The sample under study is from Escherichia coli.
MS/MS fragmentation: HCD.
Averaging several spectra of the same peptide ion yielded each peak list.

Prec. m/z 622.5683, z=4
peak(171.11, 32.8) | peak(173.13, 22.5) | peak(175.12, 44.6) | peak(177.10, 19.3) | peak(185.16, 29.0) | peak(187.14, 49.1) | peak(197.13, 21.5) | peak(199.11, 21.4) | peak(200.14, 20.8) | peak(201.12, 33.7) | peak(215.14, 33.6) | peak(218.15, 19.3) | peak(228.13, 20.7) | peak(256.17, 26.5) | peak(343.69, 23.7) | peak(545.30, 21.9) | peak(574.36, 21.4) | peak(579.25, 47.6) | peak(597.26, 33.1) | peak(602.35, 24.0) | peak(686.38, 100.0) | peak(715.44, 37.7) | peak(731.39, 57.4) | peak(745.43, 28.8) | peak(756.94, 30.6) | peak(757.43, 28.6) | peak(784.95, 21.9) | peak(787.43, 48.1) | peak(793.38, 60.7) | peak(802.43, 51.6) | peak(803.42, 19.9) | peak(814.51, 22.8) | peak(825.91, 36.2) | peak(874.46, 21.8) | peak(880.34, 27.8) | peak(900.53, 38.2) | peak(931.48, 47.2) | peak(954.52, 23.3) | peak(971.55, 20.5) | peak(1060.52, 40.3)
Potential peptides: {"HDTGVSPVFAGGVEYAITPEIATR": 0.90}
PTMs: none; Molecular formula: C111H171N29O36; Share of listed intensity explained: 30%; Bond coverage: 6 of 23; Protein: Outer membrane protein A (ompA, P0A910); Position in protein: 136-159; Protein's organism: Escherichia coli; Order not fixed by the main ion series: H1-S6, P7-V8, F9-Y15, A16-I17, P19-T23
Identified fragments: y1 = 175.12 | y6(2+) = 343.69 | b6-H2O = 579.25 | b6 = 597.26 | y6 = 686.38 | y7 = 787.43 | b8 = 793.38 | y9-NH3 = 954.52 | y9 = 971.55